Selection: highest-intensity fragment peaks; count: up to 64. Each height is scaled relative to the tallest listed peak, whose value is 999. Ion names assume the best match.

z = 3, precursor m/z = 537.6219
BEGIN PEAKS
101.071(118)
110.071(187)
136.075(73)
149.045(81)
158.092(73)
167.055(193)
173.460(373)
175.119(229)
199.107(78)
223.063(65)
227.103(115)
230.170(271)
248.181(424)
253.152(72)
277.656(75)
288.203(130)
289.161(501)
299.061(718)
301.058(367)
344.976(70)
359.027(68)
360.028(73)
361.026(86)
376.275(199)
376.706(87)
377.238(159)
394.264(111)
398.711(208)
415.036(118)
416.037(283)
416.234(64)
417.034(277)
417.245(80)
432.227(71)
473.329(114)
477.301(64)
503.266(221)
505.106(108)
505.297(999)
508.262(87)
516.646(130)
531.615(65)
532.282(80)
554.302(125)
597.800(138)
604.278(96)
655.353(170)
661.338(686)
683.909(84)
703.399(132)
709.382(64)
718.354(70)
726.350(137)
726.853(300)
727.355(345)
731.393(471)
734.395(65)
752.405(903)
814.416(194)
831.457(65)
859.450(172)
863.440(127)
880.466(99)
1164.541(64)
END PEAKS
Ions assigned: y1 (175.12), y2 (288.20), y3 (417.25), y4 (554.30), y4++ (277.66), y5 (655.35), y6 (752.41), y6++ (376.71), y7 (880.47), b1 (377.24), b2 (505.30), b4 (731.39), b5 (859.45), y1-NH3 (158.09), y6-H2O (734.40), y7-NH3 (863.44), y7-NH3++ (432.23), a2 (477.30), a4 (703.40), a5 (831.46), prec-H2O+++ (531.62), Q immonium (101.07), H immonium (110.07), whole tag (230.17)
Sequence: [TMT6plex]-FQPEQPTHEIR
Est. probability: 0.99
PTMs: a TMT 6/10/11-plex tag on the N-terminus | Calculated monoisotopic mass: 1609.8415 Da | Error: +1.4 ppm | Explained intensity: 40% | Bond coverage: 9 of 10 | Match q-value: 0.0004 | Protein match: Testis-specific serine/threonine-protein kinase 4 (TSSK4, Q6SA08) | Residues: 296-306 | Taxon: Homo sapiens | Order taken from the database: P3-E4

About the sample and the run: Derived from Homo sapiens. Conditions of this sample: material: sperm from semen; clinical group: normal. Peptides were produced with trypsin as the protease. The mass spectrometer used was Orbitrap Fusion, with HCD as the fragmentation method.